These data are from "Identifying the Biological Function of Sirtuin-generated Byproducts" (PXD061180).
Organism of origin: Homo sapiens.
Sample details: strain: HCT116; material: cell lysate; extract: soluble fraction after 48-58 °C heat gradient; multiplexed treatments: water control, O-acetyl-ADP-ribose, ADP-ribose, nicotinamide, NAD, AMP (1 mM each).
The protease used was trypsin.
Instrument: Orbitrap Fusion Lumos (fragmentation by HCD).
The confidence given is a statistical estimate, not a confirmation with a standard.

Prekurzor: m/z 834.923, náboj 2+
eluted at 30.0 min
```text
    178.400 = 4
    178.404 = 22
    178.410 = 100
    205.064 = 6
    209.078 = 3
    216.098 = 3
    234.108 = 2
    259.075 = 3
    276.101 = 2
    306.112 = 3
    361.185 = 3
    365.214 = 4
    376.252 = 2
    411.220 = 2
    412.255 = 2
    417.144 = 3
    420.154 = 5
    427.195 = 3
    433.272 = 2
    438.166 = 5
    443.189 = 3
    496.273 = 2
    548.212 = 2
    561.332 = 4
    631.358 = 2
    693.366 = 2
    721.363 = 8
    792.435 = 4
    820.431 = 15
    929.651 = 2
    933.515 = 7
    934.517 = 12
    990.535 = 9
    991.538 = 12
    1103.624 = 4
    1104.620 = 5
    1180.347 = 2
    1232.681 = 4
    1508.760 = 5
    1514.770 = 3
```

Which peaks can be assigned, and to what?
234.108 is y2, 438.166 is y4, 376.252 is b1, 433.272 is b2, 561.332 is b3, 721.363 is b4, 820.431 is b5, 933.515 is b6, 990.535 is b7, 1103.624 is b8, 216.098 is y2-H2O, 420.154 is y4-H2O, 548.212 is y5-H2O, 693.366 is a4, 792.435 is a5, 306.112 is internal M[+15.9949]GT, 412.255 is internal IGLQ, 1104.620 is b8 isotope

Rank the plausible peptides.
[+304.2071]-AGQC[+57.0215]VIGLQM[+15.9949]GTN
Probability correct: 99%

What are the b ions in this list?
b1, b2, b3, b4, b5, b6, b7 and b8.

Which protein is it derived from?
Calponin-2 (CNN2, Q99439), residues 161 to 173.

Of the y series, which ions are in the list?
y2 and y4.